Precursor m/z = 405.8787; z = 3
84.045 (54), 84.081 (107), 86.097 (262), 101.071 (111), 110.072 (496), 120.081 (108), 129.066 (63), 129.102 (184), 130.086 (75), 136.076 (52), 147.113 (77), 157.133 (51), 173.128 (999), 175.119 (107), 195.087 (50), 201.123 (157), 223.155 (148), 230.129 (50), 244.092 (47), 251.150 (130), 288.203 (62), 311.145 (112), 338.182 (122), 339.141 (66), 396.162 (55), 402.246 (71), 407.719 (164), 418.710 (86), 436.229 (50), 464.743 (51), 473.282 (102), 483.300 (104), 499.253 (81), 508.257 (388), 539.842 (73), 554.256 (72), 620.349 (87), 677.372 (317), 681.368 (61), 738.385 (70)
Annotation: imm L/I (86.097), internal AG-28 (101.071), imm H (110.072), imm F (120.081), internal AG (129.066), a2 (173.128), y1 (175.119), internal GH (195.087), b2 (201.123), internal SGGH (339.141), y4 (402.246), y8^2 (407.719), y9^2 (436.229), y10^2 (464.743), y5 (473.282), y11-18^2 (499.253), y11^2 (508.257), y6 (620.349), y7 (677.372)
Peptide matches:
1. TVSGGHGFAGIGR: very high, 99%
PTMs: none; Chemical formula: C52H82N18O16; Precursor error: -1.1 ppm; Intensity explained: 68%; Bond coverage: 9 of 12; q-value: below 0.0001; Protein: NADH:flavin oxidoreductase/NADH oxidase (Pden_5087, A1BCA3); Organism: Paracoccus denitrificans; Order not fixed by the main ion series: T1-V2, G10-G12

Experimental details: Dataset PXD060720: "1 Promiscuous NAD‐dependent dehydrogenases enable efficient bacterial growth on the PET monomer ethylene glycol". Sample origin: Paracoccus denitrificans SD1. Recorded for this sample: material: cells. Peptides were produced with trypsin as the protease. The instrument was Orbitrap Exploris 480, and the fragmentation method was HCD.